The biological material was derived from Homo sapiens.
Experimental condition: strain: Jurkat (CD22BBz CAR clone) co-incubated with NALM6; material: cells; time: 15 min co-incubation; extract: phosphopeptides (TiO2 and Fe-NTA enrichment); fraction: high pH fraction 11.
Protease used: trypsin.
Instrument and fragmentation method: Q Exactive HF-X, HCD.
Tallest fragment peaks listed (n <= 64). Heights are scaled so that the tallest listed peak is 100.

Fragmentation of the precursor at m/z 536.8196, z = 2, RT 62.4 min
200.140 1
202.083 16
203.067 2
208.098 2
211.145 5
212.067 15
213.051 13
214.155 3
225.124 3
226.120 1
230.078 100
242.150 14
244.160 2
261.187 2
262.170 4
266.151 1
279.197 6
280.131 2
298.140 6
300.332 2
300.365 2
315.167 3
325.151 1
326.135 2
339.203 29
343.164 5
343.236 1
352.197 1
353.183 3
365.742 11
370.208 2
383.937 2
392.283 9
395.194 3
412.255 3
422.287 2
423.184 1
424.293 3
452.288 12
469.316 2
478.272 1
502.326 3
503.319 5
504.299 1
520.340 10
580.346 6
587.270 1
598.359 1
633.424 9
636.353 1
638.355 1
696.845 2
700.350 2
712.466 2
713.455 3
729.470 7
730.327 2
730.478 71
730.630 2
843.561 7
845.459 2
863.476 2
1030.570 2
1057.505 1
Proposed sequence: DNLPIQIQK[Label:2H(4)], confident
Modified residues: a SILAC label on K9
Molecular formula: C47H77[2H]4N13O15
Theoretical neutral mass: 1071.6226 Da
Error: +1.9 ppm
Protein match: Spermatid perinuclear RNA-binding protein (STRBP, Q96SI9)
Location: 123-131
Precursor neutral mass: 1071.625 Da
Stretches of unproven order: D1-N2, Q8-K9
Marked peaks: 202.083 -> a2; 211.145 -> int(LP); 212.067 -> b2-H2O; 213.051 -> b2-NH3; 214.155 -> int(IQ-CO); 230.078 -> b2; 242.150 -> int(IQ); 261.187 -> y2-H2O; 262.170 -> y2-NH3; 279.197 -> y2; 315.167 -> a3; 325.151 -> b3-H2O; 326.135 -> b3-NH3; 339.203 -> int(PIQ); 343.164 -> b3; 365.742 -> y6(2+); 370.208 -> int(QIQ); 392.283 -> y3; 422.287 -> y7(2+); 423.184 -> b4-NH3; 452.288 -> int(LPIQ); 502.326 -> y4-H2O; 503.319 -> y4-NH3; 520.340 -> y4; 580.346 -> int(PIQIQ); 633.424 -> y5; 713.455 -> y6-NH3; 730.478 -> y6; 843.561 -> y7